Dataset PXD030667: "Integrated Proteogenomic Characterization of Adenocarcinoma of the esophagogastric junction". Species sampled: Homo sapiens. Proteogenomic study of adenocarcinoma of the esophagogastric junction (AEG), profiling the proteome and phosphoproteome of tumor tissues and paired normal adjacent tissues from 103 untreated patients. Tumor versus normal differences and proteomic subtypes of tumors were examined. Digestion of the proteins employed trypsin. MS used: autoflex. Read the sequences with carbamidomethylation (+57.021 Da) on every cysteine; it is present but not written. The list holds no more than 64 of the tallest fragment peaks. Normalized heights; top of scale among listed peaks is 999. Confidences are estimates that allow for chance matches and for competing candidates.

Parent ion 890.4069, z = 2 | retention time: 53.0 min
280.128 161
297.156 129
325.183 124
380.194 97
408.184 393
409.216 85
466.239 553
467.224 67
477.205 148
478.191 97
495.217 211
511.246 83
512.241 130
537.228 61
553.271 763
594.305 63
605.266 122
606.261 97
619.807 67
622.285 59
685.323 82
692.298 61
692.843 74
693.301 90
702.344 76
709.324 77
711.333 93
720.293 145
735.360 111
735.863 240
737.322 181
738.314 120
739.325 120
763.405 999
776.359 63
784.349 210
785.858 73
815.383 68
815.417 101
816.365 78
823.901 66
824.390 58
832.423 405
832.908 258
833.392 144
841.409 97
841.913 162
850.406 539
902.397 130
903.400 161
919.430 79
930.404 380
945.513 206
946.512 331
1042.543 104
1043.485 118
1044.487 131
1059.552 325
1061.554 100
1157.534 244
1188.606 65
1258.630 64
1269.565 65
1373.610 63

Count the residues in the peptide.
The peptide is 16 residues long.

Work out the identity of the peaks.
* 409.216 = y3+ +FSR
* 466.239 = y4+ +G
* 553.271 = y5+ +S
* 763.405 = y7+ +PL
* 930.404 = y8+ +S(ph)
* 1043.485 = y9+ +L
* 1157.534 = y10+ +N
* 280.128 = b3+ +(pyro)-QPA
* 408.184 = b4+ +Q
* 495.217 = b5+ +S
* 737.322 = b7+ +QN
* 850.406 = b8+ +L
* 832.423 = y8-H3PO4+
* 945.513 = y9-H3PO4+
* 1059.552 = y10-H3PO4+
* 594.305 = y11-H3PO4++
* 477.205 = b5-H2O+
* 478.191 = b5-NH3+
* 605.266 = b6-H2O+
* 720.293 = b7-NH3+
* 919.430 = b9-H3PO4+
* 380.194 = a4+
* 467.224 = a5+
* 709.324 = a7+
* 841.409 = precursor-H3PO4++
* 297.156 = PAQ internal
* 512.241 = PAQSQ internal
* 841.913 = precursor-H3PO4++ 13C
* 1044.487 = y9+ 13C

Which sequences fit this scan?
(pyro)-QPAQSQNLS(ph)PLSGFSR 0.99

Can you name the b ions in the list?
b3, b4, b5, b7 and b8.